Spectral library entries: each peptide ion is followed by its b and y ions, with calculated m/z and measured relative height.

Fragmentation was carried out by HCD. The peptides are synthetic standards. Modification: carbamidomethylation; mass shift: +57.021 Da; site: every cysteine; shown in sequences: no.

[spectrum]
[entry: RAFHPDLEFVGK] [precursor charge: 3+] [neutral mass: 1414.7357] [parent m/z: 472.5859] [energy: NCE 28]
[147.113,13] (y1)
[204.134,30] (y2)
[256.640,12] (b4(2+))
[303.203,6] (y3)
[362.680,29] (b6(2+))
[375.214,19] (b3)
[419.222,12] (b7(2+))
[450.271,10] (y4)
[452.742,89] (y8(2+))
[483.743,80] (b8(2+))
[512.273,100] (b4)
[557.277,42] (b9(2+))
[579.314,7] (y5)
[606.812,3] (b10(2+))
[635.322,3] (b11(2+))
[692.398,16] (y6)
[724.353,3] (b6)
[807.425,19] (y7)
[904.477,11] (y8)
[966.479,7] (b8)
[1113.548,5] (b9)

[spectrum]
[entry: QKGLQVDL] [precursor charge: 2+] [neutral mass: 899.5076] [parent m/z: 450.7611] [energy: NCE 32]
[132.102,91] (y1)
[247.129,100] (y2)
[278.166,3] (b5(2+))
[314.182,7] (b3)
[346.197,4] (y3)
[427.266,21] (b4)
[555.325,19] (b5)
[654.393,9] (b6)
[769.420,19] (b7)
[772.456,6] (y7)

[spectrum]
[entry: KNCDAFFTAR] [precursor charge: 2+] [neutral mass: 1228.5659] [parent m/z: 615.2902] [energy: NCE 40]
[175.119,62] (y1)
[243.145,13] (b2)
[246.156,17] (y2)
[347.204,21] (y3)
[403.176,3] (b3)
[494.272,35] (y4)
[518.203,3] (b4)
[589.240,2] (b5)
[641.341,33] (y5)
[712.378,100] (y6)
[736.308,2] (b6)
[827.405,35] (y7)
[987.435,46] (y8)
[1101.478,64] (y9)

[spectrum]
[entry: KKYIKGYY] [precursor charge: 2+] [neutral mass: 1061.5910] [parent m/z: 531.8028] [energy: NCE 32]
[182.081,100] (y1)
[257.197,22] (b2)
[345.145,12] (y2)
[402.166,4] (y3)
[420.261,10] (b3)
[441.266,31] (b7(2+))
[467.755,16] (y7(2+))
[530.261,49] (y4)
[533.345,24] (b4)
[643.345,27] (y5)
[661.440,8] (b5)
[718.461,6] (b6)
[806.408,43] (y6)
[881.524,8] (b7)
[934.503,31] (y7)

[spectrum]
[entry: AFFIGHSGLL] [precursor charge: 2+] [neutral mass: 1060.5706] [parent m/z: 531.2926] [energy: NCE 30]
[132.102,50] (y1)
[219.113,78] (b2)
[245.186,7] (y2)
[366.181,26] (b3)
[422.240,9] (y8(2+))
[526.298,14] (y5)
[583.320,64] (y6)
[696.404,59] (y7)
[817.399,13] (b8)
[843.472,100] (y8)
[930.483,22] (b9)

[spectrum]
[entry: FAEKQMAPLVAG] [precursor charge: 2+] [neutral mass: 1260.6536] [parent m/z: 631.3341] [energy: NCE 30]
[147.076,28] (y2)
[219.113,11] (b2)
[246.145,17] (y3)
[348.155,5] (b3)
[368.178,2] (b6(2+))
[403.697,20] (b7(2+))
[452.223,100] (b8(2+))
[456.282,21] (y5)
[476.250,3] (b4)
[508.765,36] (b9(2+))
[527.319,3] (y6)
[558.299,13] (b10(2+))
[604.309,6] (b5)
[735.349,13] (b6)
[806.387,78] (b7)
[903.439,4] (b8)
[914.513,3] (y9)
[1016.523,90] (b9)
[1043.555,2] (y10)
[1115.592,12] (b10)

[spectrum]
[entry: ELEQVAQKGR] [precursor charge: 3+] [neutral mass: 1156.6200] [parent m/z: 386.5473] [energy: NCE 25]
[175.119,3] (y1)
[180.621,3] (y3(2+))
[232.140,15] (y2)
[243.134,6] (b2)
[244.651,7] (y4(2+))
[280.169,81] (y5(2+))
[329.703,71] (y6(2+))
[360.235,24] (y3)
[393.733,50] (y7(2+))
[458.254,100] (y8(2+))
[488.294,18] (y4)
[514.796,8] (y9(2+))
[559.331,32] (y5)
[658.399,17] (y6)

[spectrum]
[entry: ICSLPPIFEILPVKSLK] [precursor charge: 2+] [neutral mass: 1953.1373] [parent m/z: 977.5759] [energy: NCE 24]
[147.113,1] (y1)
[274.122,9] (b2)
[347.229,2] (y3)
[361.154,15] (b3)
[474.238,10] (b4)
[475.324,1] (y4)
[571.291,1] (b5)
[671.445,9] (y6)
[740.961,100] (y13(2+))
[781.428,3] (b7)
[784.529,3] (y7)
[797.503,5] (y14(2+))
[841.019,4] (y15(2+))
[897.613,2] (y8)
[921.034,5] (y16(2+))
[928.496,2] (b8)
[1026.656,2] (y9)
[1170.623,2] (b10)
[1173.724,5] (y10)
[1283.707,3] (b11)
[1383.861,8] (y12)
[1480.914,51] (y13)
[1681.030,4] (y15)